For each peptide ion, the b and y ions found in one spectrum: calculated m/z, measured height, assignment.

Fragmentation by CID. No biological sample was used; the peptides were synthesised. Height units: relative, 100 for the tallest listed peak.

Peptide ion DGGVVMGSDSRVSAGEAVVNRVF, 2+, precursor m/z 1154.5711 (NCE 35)
535.299 1 y4
634.367 1 y5
745.907 51 y14++
804.473 9 y7
818.335 1 b9
887.425 2 b19++
990.537 4 y9
1022.497 9 b21++
1061.468 4 b11
1068.547 2 y21++
1072.032 7 b22++
1097.058 100 y22++
1247.568 3 b13
1490.807 3 y14
1504.670 4 b16

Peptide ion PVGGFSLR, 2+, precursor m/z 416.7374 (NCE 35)
175.119 2 y1
197.128 18 b2
254.150 2 b3
288.203 2 y2
311.171 2 b4
368.211 1 y7++
375.235 3 y3
458.240 1 b5
522.303 3 y4
579.325 4 y5
636.346 100 y6
735.415 10 y7

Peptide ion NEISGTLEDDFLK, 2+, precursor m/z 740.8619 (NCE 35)
244.093 15 b2
260.197 1 y2
357.177 37 b3
407.265 3 y3
444.209 11 b4
501.230 2 b5
522.292 5 y4
602.278 6 b6
619.319 13 y11++
637.319 13 y5
683.840 3 y12++
715.362 9 b7
766.362 25 y6
844.405 7 b8
879.446 23 y7
959.432 4 b9
980.494 10 y8
1037.515 40 y9
1074.459 3 b10
1124.547 100 y10
1221.527 2 b11
1237.631 39 y11
1334.611 6 b12

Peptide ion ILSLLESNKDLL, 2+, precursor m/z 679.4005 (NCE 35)
227.175 3 b2
245.186 3 y2
314.207 2 b3
360.213 1 y3
409.716 4 y7++
427.292 4 b4
466.258 9 y8++
488.308 3 y4
522.800 3 y9++
540.376 7 b5
557.311 48 b10++
566.316 3 y10++
602.351 4 y5
613.853 100 b11++
622.858 2 y11++
669.418 19 b6
689.383 6 y6
756.450 2 b7
818.425 12 y7
870.493 5 b8
931.509 6 y8
998.588 5 b9
1044.594 2 y9
1113.615 59 b10
1131.626 6 y10
1226.699 17 b11

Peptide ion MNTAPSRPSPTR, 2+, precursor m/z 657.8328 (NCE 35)
246.091 24 b2
347.138 25 b3
357.206 8 y6++
373.219 22 y3
418.175 8 b4
428.211 2 b8++
449.249 35 y8++
460.251 4 y4
484.767 20 y9++
515.228 2 b5
520.253 8 b10++
535.291 20 y10++
557.304 100 y5
570.777 4 b11++
592.313 16 y11++
602.260 2 b6
713.405 8 y6
758.361 61 b7
800.437 2 y7
855.414 18 b8
897.490 20 y8
942.446 22 b9
968.527 2 y9
1039.499 8 b10
1069.575 2 y10
1140.547 45 b11

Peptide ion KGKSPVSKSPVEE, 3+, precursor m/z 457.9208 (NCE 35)
148.060 14 y1
277.103 15 y2
299.190 6 b6++
314.219 2 b3
376.171 1 y3
388.195 3 y7++
401.251 2 b4
406.753 4 b8++
437.729 3 y8++
450.269 2 b9++
473.224 2 y4
486.256 2 y9++
498.303 2 b5
529.772 2 y10++
548.330 35 b11++
560.256 3 y5
597.372 2 b6
612.851 100 b12++
622.330 14 y12++
684.404 1 b7
688.351 2 y6
775.383 14 y7
812.499 1 b8

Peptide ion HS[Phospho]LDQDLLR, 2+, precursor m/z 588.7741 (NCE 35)
175.119 13 y1
258.661 4 y4++
288.203 15 y2
305.065 20 b2
331.121 2 b5++
380.203 1 y6++
388.634 1 b6++
401.287 100 y3
418.149 5 b3
436.745 3 y7++
445.176 9 b7++
501.718 5 b8++
516.314 30 y4
520.245 13 y8++
533.176 84 b4
644.373 81 y5
661.234 10 b5
759.400 40 y6
776.261 49 b6
872.484 58 y7
889.345 10 b7
1002.429 10 b8
1039.482 36 y8

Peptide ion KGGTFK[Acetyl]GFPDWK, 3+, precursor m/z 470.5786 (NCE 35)
246.134 8 b5++
273.140 22 y4++
331.187 46 b6++
333.192 15 y2
344.193 1 b4
346.674 8 y5++
359.698 10 b7++
375.184 5 y6++
433.232 69 b8++
448.219 2 y3
460.237 9 y7++
491.261 5 b5
533.771 4 y8++
539.272 9 b10++
545.272 100 y4
632.311 6 b11++
641.317 1 y11++
661.367 5 b6
692.340 8 y5
718.388 11 b7
749.362 56 y6
865.457 8 b8

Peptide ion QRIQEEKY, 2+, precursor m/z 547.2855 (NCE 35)
182.081 11 y1
285.167 11 b2
310.176 18 y2
439.219 45 y3
456.749 53 b7++
483.256 18 y7++
526.310 50 b4
568.261 5 y4
655.352 61 b5
784.395 100 b6
809.404 5 y6
912.490 13 b7

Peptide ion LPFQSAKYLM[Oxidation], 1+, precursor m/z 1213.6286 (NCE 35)
486.271 3 b4
570.296 6 y4
573.303 3 b5
641.333 4 y5
644.340 8 b6
728.365 5 y6
772.435 32 b7
856.423 5 y7
935.499 35 b8
1003.492 14 y8
1048.583 100 b9
1100.544 3 y9

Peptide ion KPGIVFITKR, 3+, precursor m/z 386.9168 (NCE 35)
175.119 4 y1
202.634 3 y3++
226.155 1 b2
259.176 4 y4++
303.214 3 y2
321.702 2 b6++
332.711 6 y5++
378.244 4 b7++
396.261 2 b4
404.262 19 y3
438.787 2 y7++
467.298 10 y8++
492.816 2 b9++
495.329 6 b5
515.824 100 y9++
517.346 13 y4
642.397 10 b6
664.414 7 y5
763.482 4 y6